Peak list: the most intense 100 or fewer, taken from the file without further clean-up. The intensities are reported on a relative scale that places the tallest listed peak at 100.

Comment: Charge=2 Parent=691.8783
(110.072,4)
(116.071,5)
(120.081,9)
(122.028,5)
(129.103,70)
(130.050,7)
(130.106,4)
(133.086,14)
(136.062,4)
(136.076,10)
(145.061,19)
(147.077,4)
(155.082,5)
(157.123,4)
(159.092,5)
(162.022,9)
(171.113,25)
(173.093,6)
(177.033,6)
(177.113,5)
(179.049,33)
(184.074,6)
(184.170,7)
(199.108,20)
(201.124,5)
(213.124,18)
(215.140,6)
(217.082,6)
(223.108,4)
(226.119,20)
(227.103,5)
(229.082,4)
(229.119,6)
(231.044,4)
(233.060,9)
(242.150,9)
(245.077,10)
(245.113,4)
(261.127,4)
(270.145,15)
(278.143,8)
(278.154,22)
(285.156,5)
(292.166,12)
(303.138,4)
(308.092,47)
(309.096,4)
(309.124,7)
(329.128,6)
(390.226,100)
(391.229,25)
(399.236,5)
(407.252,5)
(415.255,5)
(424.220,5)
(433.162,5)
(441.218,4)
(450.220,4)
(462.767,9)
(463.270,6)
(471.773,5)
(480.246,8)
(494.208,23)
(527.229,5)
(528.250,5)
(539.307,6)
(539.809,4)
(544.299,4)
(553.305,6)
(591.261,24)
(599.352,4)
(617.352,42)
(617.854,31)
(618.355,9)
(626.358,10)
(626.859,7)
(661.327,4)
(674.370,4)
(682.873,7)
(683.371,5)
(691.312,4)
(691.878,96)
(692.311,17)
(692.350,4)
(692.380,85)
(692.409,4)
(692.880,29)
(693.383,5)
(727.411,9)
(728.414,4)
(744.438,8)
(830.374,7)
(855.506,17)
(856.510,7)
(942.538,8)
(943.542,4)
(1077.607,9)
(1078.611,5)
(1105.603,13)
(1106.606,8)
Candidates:
1) [Acetyl]-SIRVTQKSYKM - high, 99%
Molecular formula: C60H103N17O18S
Precursor mass error: +2.4 ppm
Cleavages seen: 8 of 10
Neutral mass: 1381.742 Da
What each peak is:
* 691.878 = parent^2
* 692.380 = parent^2 13C
* 617.352 = b10^2
* 617.854 = b10^2 13C
* 692.880 = parent^2 13C2
* 278.154 = y2
* 855.506 = b7
* 1105.603 = b9
* 136.076 = immonium Y
* 462.767 = b8-H2O^2
* 727.411 = b6
* 1077.607 = a9
* 618.355 = b10^2 13C2
* 1106.606 = b9 13C
* 942.538 = b8
* 130.050 = b1
* 682.873 = parent-H2O^2
* 856.510 = b7 13C
* 215.140 = a2
* 553.305 = b9^2
* 463.270 = b8-H2O^2 13C
* 693.383 = parent^2 13C3
* 528.250 = y4
* 683.371 = parent-H2O^2 13C
* 471.773 = b8^2
* 1078.611 = a9 13C
* 399.236 = b3
* 441.218 = y3
* 943.542 = b8 13C
* 544.299 = b9-H2O^2
* 599.352 = b5
* 728.414 = b6 13C
* 261.127 = y2-NH3

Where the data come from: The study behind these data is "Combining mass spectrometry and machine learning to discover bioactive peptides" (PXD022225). Species: Mus musculus. No protease step here; the peptides were measured undigested. Tandem mass spectra were obtained by HCD.